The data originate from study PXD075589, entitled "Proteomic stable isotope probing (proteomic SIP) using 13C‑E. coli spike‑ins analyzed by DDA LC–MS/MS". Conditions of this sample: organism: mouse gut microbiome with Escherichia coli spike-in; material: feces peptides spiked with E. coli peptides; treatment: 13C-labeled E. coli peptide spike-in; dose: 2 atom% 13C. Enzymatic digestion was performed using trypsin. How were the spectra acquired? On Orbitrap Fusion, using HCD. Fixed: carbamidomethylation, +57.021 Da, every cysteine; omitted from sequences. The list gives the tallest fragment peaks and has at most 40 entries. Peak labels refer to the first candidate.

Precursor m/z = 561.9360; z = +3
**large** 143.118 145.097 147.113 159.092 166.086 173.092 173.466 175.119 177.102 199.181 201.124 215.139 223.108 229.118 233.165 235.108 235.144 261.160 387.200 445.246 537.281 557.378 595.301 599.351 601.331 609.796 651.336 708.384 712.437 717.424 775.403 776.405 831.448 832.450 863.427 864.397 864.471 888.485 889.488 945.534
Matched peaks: y1 at 166.086; y2 at 223.108; b6 at 708.384; b9^2 at 537.281; b11^2 at 651.336
Top candidate: DRPNKPAFFIDCGF
Confidence: 0.75
Alternative assignments: nothing close
Neutral mass: 1682.786 Da